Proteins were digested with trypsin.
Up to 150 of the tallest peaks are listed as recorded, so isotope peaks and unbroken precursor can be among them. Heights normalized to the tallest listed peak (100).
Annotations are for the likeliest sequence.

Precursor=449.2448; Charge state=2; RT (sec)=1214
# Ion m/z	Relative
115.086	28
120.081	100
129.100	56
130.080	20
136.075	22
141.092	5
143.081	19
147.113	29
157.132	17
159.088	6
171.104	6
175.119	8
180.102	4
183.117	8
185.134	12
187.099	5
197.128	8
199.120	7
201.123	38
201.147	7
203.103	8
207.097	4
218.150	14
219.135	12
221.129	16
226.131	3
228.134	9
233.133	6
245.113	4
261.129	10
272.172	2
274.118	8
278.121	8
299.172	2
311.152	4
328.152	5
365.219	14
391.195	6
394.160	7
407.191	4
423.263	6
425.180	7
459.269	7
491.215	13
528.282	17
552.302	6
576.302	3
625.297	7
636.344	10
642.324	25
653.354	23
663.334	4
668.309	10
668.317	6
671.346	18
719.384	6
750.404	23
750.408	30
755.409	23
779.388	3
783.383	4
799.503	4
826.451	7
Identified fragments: a2 at 115.086 | imm(F) at 120.081 | imm(Y) at 136.075 | b2 at 143.081 | y1 at 147.113 | y2-NH3 at 201.123 | y2 at 218.150 | internal LN at 228.134 | internal ALN at 299.172 | y3 at 365.219 | internal LNY at 391.195 | internal NYF at 425.180 | y4 at 528.282 | y5-NH3 at 625.297 | y5 at 642.324 | y6 at 755.409 | y7 at 826.451
What it could be:
1) AALNYFAK	high
Elemental formula: C43H64N10O11; Monoisotopic mass: 896.4756 Da; Error: -0.6 ppm; Backbone bonds with an ion: 7 of 7; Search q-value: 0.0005; Observed mass: 896.475 Da; Order not shown by the fragments: none